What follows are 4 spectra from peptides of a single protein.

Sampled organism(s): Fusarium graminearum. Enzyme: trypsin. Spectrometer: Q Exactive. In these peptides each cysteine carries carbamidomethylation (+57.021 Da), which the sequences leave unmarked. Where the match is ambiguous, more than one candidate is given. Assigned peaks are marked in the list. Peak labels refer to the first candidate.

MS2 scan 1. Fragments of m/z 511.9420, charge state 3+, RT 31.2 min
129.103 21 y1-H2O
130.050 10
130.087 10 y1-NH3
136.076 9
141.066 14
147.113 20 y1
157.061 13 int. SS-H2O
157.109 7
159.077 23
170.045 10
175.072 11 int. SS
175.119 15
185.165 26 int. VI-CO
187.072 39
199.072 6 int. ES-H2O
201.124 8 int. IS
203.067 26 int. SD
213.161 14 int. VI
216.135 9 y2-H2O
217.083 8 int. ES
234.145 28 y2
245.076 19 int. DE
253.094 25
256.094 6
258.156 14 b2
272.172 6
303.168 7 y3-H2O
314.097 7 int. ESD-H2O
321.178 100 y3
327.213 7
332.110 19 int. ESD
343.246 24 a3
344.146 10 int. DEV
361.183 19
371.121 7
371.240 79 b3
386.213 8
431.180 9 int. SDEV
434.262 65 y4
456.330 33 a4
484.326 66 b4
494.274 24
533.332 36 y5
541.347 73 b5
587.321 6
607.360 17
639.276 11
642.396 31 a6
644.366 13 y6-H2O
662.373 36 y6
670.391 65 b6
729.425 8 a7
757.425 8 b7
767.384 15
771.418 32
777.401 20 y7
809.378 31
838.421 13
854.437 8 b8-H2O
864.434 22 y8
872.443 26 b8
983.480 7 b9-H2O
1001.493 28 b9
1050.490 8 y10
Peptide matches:
#1 RTIIGESDEVISSK | 0.99
Probably mixed in: GEACITFAR [z=2] - y1 175.119, b2 187.072, y4 494.274, y5 607.360, y6 767.384, y7 838.421

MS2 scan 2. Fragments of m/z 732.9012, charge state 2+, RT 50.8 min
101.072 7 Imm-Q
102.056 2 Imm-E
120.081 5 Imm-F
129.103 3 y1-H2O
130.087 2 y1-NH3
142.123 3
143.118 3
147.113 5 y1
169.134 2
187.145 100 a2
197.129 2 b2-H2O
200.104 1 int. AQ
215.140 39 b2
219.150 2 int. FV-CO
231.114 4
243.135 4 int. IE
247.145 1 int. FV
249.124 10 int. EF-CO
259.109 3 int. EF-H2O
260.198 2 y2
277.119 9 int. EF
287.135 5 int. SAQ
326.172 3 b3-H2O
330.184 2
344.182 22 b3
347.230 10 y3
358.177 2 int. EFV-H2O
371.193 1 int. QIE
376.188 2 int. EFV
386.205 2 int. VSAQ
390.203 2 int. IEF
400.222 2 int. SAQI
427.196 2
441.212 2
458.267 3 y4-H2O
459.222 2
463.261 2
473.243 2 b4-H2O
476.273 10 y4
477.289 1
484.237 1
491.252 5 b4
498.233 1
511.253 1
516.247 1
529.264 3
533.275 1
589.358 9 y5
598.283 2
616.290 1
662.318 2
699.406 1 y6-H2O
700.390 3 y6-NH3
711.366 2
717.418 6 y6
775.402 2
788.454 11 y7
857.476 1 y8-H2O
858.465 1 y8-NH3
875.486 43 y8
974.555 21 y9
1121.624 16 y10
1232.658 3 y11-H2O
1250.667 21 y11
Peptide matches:
#1 TIEFVSAQIESLK | 0.99

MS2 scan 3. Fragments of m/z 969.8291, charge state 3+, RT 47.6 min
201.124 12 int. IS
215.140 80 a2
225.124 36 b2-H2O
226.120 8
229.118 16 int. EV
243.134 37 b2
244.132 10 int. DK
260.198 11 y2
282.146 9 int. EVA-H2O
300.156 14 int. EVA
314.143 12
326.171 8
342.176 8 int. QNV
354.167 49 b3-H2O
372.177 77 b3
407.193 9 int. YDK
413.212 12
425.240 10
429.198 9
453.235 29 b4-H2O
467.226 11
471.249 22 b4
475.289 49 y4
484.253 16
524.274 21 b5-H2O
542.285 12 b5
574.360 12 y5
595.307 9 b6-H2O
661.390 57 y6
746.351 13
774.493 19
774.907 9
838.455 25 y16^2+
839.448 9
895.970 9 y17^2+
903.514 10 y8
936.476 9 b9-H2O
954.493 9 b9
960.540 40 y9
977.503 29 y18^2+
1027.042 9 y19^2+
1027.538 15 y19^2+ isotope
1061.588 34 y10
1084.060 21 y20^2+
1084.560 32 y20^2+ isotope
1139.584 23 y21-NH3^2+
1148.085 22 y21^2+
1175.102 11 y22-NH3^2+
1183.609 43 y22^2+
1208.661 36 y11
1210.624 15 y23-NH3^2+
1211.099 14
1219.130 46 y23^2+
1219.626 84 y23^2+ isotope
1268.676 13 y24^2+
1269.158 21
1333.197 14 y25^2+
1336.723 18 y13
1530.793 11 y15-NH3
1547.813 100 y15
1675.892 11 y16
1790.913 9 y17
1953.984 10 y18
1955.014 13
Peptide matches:
#1 EIEVAAQNVYDKPNGAFTGEISVSQLK | 0.99

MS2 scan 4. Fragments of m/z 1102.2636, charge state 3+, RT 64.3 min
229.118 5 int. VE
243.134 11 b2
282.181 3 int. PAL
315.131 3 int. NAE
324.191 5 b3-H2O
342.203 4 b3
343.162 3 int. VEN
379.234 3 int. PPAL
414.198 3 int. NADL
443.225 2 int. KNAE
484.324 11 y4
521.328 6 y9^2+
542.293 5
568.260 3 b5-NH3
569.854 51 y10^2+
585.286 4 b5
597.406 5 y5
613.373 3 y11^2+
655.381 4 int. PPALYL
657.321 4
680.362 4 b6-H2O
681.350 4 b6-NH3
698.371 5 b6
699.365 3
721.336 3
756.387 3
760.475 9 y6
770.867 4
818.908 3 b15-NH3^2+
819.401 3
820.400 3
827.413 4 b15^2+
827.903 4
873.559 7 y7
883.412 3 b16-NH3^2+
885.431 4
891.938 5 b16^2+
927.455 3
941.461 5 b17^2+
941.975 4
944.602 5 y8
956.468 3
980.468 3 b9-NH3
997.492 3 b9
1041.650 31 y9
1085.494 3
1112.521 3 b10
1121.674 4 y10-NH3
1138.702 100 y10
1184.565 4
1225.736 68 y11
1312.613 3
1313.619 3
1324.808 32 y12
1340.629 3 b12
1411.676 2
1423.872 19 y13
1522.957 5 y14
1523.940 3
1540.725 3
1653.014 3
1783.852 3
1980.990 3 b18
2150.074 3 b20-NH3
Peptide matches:
#1 EIVENLNNADLDKNAEVVVSPPALYLPLVR | 0.99

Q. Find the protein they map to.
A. Triosephosphate isomerase (FUG_LOCUS103904, A0A2H3G528, Gibberella zeae).

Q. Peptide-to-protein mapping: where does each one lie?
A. EIVENLNNADLDKNAEVVVSPPALYLPLVR (22-51), EIEVAAQNVYDKPNGAFTGEISVSQLK (57-83), RTIIGESDEVISSK (98-111), TIEFVSAQIESLK (138-150).

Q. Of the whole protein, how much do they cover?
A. 84 of 247 residues; coverage 34%.